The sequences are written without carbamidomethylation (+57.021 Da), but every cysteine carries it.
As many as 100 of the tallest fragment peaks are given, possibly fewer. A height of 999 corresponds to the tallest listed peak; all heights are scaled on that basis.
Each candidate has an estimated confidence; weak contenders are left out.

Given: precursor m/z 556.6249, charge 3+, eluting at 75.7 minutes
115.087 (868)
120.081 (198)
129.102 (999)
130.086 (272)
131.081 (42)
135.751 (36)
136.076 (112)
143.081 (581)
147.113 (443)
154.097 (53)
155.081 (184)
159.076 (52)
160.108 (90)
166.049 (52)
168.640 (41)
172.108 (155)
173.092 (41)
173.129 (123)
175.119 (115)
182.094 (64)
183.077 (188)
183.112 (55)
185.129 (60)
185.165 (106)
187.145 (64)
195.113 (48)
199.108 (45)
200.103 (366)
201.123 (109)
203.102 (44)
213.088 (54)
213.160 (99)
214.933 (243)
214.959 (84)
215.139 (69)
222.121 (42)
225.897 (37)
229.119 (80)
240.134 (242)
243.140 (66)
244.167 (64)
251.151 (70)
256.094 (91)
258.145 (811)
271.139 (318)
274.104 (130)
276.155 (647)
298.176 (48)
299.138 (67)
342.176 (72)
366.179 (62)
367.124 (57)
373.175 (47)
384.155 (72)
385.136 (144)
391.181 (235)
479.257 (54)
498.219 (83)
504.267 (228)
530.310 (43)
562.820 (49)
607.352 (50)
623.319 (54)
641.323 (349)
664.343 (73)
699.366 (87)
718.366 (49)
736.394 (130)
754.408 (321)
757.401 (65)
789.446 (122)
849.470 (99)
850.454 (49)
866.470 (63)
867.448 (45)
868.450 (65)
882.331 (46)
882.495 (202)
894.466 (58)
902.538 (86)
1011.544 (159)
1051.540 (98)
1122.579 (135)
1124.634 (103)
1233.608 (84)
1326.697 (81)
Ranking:
- AAQASDLEKIHLDEK [firm, 99%]
PTMs: none; Chemical formula: C71H118N20O26; Mass error: +0.2 ppm; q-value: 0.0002; Organism: Homo sapiens; Precursor neutral mass: 1666.853 Da; Order taken from the database: S5-D6
Marked peaks: y1 147.11, y2 276.16, y3 391.18, y4 504.27, y5 641.32, y6 754.41, y7 882.50, y8 1011.54, y9 1124.63, y9(2+) 562.82, y11 1326.70, y12(2+) 699.37, b2 143.08, b3 271.14, b4 342.18, y1-H2O 129.10, y1-NH3 130.09, y2-H2O 258.15, y3-H2O 373.18, y5-H2O 623.32, y6-H2O 736.39, a2 115.09, int AS-CO 131.08, int AS 159.08, int AQ-CO 172.11, int AQ 200.10, int DL-CO 201.12, int DL 229.12, int IH 251.15, int ASD-H2O 256.09, int ASD 274.10, int HLD 366.18, int IHLD 479.26

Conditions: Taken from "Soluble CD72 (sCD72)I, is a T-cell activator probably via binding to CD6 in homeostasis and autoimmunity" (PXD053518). The sample derives from Homo sapiens. Conditions of this sample: material: activated CD4+ T cells; clinical group: healthy; extract: anti-V5 immunoprecipitation, in-gel tryptic digest. The proteins underwent trypsin digestion. Spectra were acquired by HCD fragmentation; the instrument was Q Exactive HF.